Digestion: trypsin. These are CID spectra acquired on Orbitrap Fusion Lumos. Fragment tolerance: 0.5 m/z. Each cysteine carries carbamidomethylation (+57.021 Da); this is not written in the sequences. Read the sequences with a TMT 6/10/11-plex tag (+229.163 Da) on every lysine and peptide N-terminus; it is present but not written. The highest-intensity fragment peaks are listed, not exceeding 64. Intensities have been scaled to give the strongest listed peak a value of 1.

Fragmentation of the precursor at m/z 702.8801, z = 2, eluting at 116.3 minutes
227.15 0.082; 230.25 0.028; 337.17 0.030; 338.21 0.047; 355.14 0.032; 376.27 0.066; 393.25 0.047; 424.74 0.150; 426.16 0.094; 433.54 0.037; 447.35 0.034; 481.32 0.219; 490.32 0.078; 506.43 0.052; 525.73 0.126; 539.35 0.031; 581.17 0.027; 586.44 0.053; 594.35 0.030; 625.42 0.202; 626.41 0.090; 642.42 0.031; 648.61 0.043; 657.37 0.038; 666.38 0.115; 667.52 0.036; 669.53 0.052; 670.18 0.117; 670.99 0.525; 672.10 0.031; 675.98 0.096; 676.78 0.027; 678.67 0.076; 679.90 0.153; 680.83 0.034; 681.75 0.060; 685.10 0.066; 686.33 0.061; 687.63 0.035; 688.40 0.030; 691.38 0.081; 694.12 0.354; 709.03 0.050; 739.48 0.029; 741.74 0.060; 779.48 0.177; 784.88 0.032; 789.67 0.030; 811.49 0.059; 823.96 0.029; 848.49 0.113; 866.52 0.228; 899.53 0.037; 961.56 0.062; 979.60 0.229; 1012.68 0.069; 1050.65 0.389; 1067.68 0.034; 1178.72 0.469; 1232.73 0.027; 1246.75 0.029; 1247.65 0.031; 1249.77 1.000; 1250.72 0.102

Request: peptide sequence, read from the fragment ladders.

With a charge of 2+, the precursor at m/z 702.8801 amounts to 1403.746 Da as a neutral molecule.

y-ion ladder, read starting at the C-terminus, from H2O plus a proton (19.018):
y2 227.15: +208.13 = possibly A + H (order not shown)
y3 355.14: +127.99 = Q
y4 426.16: +71.02 = A
y5 539.35: +113.19 = L/I
y6 626.41: +87.06 = S
y7 739.48: +113.07 = L/I
y8 899.53: +160.05 = C(+57.02)
y9 1012.68: +113.15 = L/I
Interval from the last y ion to the full peptide (MH+): 392.07 = Y with the terminal +229.16

b ladder (N-terminus first), start = proton (1.007):
b1 393.25: +392.24 = Y with the terminal +229.16
b2 506.43: +113.18 = L/I
b3 666.38: +159.95 = C(+57.02)
b4 779.48: +113.10 = L/I
b5 866.52: +87.04 = S
b6 979.60: +113.08 = L/I
b7 1050.65: +71.05 = A
b8 1178.72: +128.07 = Q
b9 1249.77: +71.05 = A
Subtract the last b ion from the whole peptide (MH+, less water): 136.97 = H

The assignment is YLCISLAQAH, and calculation gives its mass as 1403.743 Da. The mass differences alone cannot distinguish L from I.

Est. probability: 0.99
Peak identities: 227.15 (y2), 355.14 (y3), 426.16 (y4), 539.35 (y5), 626.41 (y6), 739.48 (y7), 899.53 (y8), 1012.68 (y9), 393.25 (b1), 506.43 (b2), 666.38 (b3), 779.48 (b4), 866.52 (b5), 979.60 (b6), 1050.65 (b7), 1178.72 (b8), 1249.77 (b9), 337.17 (y3-H2O), 338.21 (y3-NH3), 848.49 (b5-H2O), 961.56 (b6-H2O), 1232.73 (b9-NH3), 694.12 (p-H2O²⁺), 667.52 (b3 M+1), 1250.72 (b9 M+1)